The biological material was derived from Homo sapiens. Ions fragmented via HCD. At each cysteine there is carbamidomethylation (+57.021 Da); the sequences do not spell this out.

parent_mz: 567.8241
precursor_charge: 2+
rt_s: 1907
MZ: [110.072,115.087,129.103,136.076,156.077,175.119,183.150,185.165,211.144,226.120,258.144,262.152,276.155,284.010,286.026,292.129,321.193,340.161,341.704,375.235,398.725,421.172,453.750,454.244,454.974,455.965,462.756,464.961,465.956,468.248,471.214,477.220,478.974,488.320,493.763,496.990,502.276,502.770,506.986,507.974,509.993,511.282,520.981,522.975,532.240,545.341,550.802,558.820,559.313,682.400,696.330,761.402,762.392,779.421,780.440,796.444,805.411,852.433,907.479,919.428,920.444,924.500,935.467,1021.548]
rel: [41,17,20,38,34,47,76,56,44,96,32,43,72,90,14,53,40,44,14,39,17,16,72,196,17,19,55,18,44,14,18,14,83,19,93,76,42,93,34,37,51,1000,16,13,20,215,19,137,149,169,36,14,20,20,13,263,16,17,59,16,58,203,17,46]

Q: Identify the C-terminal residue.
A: R = arginine.

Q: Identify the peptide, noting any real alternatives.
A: LPQNHGLLSR - 0.99

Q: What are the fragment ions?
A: 110.072: imm. H | 175.119: y1 | 183.150: a2 | 211.144: b2 | 226.120: internal PQ | 262.152: y2 | 321.193: b3-H2O | 340.161: internal PQN | 341.704: y6++ | 375.235: y3 | 398.725: y7++ | 453.750: y8-H2O++ | 454.244: y8-NH3++ | 462.756: y8++ | 477.220: internal PQNH | 488.320: y4 | 502.276: y9-H2O++ | 502.770: y9-NH3++ | 511.282: y9++ | 545.341: y5 | 558.820: precursor-H2O++ | 559.313: precursor-NH3++ | 682.400: y6 | 779.421: y7-NH3 | 796.444: y7 | 907.479: y8-NH3 | 924.500: y8 | 1021.548: y9

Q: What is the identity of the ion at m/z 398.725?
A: The peak at m/z 398.725 belongs to y7++, i.e. the last 7 residues (NHGLLSR), charge 2+.

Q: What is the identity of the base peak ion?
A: For m/z 511.282, the assignment is y9++: the last 9 residues (PQNHGLLSR), charge 2+.

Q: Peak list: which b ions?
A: b2.